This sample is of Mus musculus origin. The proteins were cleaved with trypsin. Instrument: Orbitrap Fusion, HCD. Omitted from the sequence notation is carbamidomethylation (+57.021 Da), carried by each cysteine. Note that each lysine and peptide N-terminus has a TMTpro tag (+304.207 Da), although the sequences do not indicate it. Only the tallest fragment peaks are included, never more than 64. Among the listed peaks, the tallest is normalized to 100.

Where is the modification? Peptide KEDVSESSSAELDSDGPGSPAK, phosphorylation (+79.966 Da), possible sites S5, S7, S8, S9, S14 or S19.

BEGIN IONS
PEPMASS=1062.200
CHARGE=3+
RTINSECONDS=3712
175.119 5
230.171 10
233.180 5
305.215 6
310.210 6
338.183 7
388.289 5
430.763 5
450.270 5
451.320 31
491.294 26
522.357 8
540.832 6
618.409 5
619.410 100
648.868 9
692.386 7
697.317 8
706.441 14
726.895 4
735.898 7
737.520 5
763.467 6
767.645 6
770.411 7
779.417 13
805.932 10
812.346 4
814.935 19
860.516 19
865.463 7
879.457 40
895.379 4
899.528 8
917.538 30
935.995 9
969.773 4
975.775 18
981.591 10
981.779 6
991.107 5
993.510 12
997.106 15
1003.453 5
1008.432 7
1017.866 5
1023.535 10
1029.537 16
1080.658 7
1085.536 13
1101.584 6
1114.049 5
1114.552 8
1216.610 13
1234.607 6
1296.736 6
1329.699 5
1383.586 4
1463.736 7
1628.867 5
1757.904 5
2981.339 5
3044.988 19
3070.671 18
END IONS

What is seen for b9++ at 779.417, b10++ at 814.935 and b11++ at 879.457 fits S14 and does not fit S9. Ion(s) y4+ at 706.441, y6+ at 860.516 and y7+ at 917.538: match for S14, no match for S19. ion(s): b9++ at 779.417, b10++ at 814.935 and b11++ at 879.457 | fits: S14 | does not fit: S8. The answer is S14, corresponding to KEDVSESSSAELDS[Phospho]DGPGSPAK.

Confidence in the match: near certain
Fragment matches: [(451.320, "y1+"), (522.357, "y2+"), (619.410, "y3+"), (310.210, "y3++"), (706.441, "y4+"), (763.467, "y5+"), (860.516, "y6+"), (430.763, "y6++"), (917.538, "y7+"), (737.520, "b1+"), (981.591, "b3+"), (491.294, "b3++"), (1080.658, "b4+"), (540.832, "b4++"), (1296.736, "b6+"), (648.868, "b6++"), (692.386, "b7++"), (735.898, "b8++"), (779.417, "b9++"), (1628.867, "b10+"), (814.935, "b10++"), (1757.904, "b11+"), (879.457, "b11++"), (935.995, "b12++"), (993.510, "b13++"), (899.528, "y7-H2O+"), (450.270, "y7-H2O++"), (1101.584, "y9-H3PO4+"), (1216.610, "y10-H3PO4+"), (1329.699, "y11-H3PO4+"), (726.895, "b8-H2O++"), (770.411, "b9-H2O++"), (805.932, "b10-H2O++"), (1085.536, "b15-H3PO4++"), (1114.049, "b16-H3PO4++"), (1234.607, "b19-H3PO4++"), (1029.537, "precursor-H3PO4+++"), (305.215, "whole tag"), (1114.552, "b16-H3PO4++ 13C")]